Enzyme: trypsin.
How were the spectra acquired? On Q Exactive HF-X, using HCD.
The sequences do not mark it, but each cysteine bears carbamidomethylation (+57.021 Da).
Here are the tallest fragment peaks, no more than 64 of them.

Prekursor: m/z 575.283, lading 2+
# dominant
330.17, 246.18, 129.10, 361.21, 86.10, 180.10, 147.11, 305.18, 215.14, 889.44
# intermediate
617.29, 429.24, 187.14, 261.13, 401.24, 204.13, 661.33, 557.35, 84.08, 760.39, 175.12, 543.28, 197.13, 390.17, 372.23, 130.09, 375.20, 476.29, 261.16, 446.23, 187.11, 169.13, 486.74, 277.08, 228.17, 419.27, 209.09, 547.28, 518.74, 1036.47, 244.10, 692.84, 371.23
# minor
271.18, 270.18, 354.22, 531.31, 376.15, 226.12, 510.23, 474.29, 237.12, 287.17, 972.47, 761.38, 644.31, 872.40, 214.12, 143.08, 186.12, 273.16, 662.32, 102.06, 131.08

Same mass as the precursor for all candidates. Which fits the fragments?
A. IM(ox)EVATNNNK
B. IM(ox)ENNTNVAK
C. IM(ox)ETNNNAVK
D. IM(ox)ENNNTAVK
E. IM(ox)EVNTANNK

E

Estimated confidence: confident
Annotation: 84.08 imm. K-NH3 | 86.10 imm. L/I | 102.06 imm. E | 129.10 y(1)-H2O | 130.09 y(1)-NH3 | 147.11 y(1) | 197.13 b(2)-CH4SO | 261.13 b(2) | 261.16 y(2) | 375.20 y(3) | 376.15 internal M(ox)EV | 390.17 b(3) | 446.23 y(4) | 486.74 y(9)-CH4SO++ | 510.23 y(9)-NH3++ | 518.74 y(9)++ | 543.28 parent-CH4SO++ | 547.28 y(5) | 661.33 y(6) | 760.39 y(7) | 872.40 y(8)-NH3 | 889.44 y(8) | 972.47 y(9)-CH4SO | 1036.47 y(9)